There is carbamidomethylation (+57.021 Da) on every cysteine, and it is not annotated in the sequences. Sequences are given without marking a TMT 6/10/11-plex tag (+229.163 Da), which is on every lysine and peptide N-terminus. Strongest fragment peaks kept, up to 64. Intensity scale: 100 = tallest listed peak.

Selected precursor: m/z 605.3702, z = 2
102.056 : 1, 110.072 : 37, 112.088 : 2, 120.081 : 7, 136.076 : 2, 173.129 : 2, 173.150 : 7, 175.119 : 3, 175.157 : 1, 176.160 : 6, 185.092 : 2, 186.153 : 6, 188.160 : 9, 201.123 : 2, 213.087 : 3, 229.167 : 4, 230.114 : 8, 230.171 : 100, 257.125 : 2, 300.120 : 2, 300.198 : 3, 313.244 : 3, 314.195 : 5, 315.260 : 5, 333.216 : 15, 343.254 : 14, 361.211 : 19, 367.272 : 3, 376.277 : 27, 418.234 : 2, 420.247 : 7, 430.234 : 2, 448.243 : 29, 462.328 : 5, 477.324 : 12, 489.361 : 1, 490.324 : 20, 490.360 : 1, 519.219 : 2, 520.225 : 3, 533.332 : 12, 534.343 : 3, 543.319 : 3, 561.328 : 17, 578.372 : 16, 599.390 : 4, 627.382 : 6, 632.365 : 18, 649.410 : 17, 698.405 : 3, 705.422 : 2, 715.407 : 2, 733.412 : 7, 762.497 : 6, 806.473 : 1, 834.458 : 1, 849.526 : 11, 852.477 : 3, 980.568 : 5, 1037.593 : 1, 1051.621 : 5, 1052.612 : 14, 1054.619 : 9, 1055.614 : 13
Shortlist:
* MSIATTK [99%]
Modifications: only the fixed ones | Chemical formula: C47[13C]8H98N10[15N]2O15S | Explained intensity: 57% | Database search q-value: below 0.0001 | Protein match: Titin (Ttn, A2ASS6)
Fragment matches:
230.171,tag ion
333.216,a1
361.211,b1
376.277,y1
420.247,a2
430.234,b2-H2O
448.243,b2
477.324,y2
533.332,a3
543.319,b3-H2O
561.328,b3
578.372,y3
632.365,b4
649.410,y4
705.422,a5
715.407,b5-H2O
733.412,b5
762.497,y5
834.458,b6
849.526,y6

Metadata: Sample species: Mus musculus. The sample: material: skeletal muscle. Digest: trypsin. Acquired on Q Exactive HF.